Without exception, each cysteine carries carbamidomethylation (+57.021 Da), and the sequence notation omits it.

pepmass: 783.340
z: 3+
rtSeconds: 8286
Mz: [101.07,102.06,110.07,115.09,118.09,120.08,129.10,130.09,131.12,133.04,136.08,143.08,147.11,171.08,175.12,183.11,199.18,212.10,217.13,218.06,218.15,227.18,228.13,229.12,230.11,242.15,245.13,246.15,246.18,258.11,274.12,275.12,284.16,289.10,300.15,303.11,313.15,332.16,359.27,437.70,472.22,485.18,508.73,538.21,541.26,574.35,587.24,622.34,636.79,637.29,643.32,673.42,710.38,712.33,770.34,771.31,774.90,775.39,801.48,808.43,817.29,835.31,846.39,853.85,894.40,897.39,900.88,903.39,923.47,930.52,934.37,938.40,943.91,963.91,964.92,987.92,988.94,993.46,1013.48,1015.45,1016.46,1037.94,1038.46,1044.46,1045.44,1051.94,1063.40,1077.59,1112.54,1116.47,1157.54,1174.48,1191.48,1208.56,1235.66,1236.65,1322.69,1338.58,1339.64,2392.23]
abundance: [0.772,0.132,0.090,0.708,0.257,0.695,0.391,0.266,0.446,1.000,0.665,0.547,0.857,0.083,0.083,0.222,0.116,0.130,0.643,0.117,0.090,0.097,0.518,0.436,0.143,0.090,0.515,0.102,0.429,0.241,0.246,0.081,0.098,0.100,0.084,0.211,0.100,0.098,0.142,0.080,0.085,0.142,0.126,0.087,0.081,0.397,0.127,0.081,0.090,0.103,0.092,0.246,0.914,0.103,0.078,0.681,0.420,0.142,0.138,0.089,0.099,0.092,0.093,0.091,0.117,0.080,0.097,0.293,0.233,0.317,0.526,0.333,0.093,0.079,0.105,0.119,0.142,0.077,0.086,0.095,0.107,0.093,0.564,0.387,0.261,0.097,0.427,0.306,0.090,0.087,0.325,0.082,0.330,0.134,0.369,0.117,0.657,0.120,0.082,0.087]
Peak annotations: none
Rank 1: unknown
Measured neutral mass: 2346.998 Da

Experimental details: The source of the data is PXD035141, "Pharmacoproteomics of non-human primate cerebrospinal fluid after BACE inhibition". Origin (species): Macaca mulatta. CSF (50 µL) digested with LysC and trypsin by FASP, desalted on C18 STAGE tips. 1 µg peptides on EASY-nLC 1000, 50 cm C18 column, 270 min gradient, Q Exactive, top 10 fragmentation, label-free quantification. Conditions of this sample: material: cerebrospinal fluid. Proteins were subjected to digestion with trypsin. MS/MS on Q Exactive, fragmentation by HCD.